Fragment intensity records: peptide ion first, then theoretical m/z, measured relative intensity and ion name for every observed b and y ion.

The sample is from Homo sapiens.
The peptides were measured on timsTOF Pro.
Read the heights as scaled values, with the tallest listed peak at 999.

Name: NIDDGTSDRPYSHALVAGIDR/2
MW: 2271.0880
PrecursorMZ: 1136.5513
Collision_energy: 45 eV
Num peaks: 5
290.15 999 y2
460.25 169 y4
531.29 422 y5
814.48 324 y8
974.42 718 b9

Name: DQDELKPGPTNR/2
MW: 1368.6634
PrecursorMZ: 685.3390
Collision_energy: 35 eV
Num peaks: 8
359.12 191 b3
487.26 475 y4
488.16 524 b4
544.28 333 y5
641.34 999 y6
769.43 691 y7
826.39 191 b7
1126.59 325 y10

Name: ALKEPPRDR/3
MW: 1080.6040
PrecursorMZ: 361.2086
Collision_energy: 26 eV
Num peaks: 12
223.63 366 y3 2+
272.15 292 y4 2+
290.15 457 y2
320.68 999 y5 2+
385.20 286 y6 2+
442.27 219 b4
446.25 335 y3
449.25 859 y7 2+
505.79 378 y8 2+
543.30 682 y4
640.35 615 y5
769.40 128 y6

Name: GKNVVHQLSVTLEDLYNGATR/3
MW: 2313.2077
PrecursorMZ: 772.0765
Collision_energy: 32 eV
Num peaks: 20
300.17 219 b3
399.24 114 b4
404.23 208 y4
482.27 780 b9 2+
518.27 531 y5
531.81 968 b10 2+
582.33 666 b11 2+
635.36 437 b6
681.33 749 y6
703.39 323 b13 2+
719.86 687 y13 2+
760.91 999 b14 2+
794.42 468 y7
817.45 656 b15 2+
909.44 250 y8
1038.49 229 y9
1070.56 104 b20 2+
1151.57 312 y10
1163.65 156 b11
1252.62 250 y11

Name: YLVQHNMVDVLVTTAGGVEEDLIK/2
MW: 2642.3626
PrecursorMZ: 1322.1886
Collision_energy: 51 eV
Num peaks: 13
488.31 999 y4
504.28 526 b4
617.35 118 y5
641.34 118 b5
886.42 516 b7
902.48 140 y8
959.50 376 y9
985.49 258 b8
1030.54 279 y10
1131.59 817 y11
1199.59 387 b10
1232.64 129 y12
1331.71 311 y13

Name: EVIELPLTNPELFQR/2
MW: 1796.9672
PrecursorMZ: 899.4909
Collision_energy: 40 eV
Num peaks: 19
229.12 165 b2
303.18 391 y2
342.20 193 b3
450.25 363 y3
471.24 999 b4
563.33 108 y4
584.33 533 b5
681.38 302 b6
692.37 66 y5
789.43 372 y6
895.51 316 b8
903.47 245 y7
1004.52 52 y8
1009.56 221 b9
1117.60 146 y9
1214.65 599 y10
1327.74 104 y11
1348.74 52 b12
1456.78 47 y12

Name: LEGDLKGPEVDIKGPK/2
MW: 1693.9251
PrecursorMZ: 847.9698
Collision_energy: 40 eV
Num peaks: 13
243.13 985 b2
415.18 459 b4
429.28 486 y4
528.27 648 b5
542.37 135 y5
656.36 500 b6
657.39 324 y6
713.38 770 b7
756.46 149 y7
982.56 378 y9
1039.58 567 y10
1167.67 999 y11
1394.75 918 b13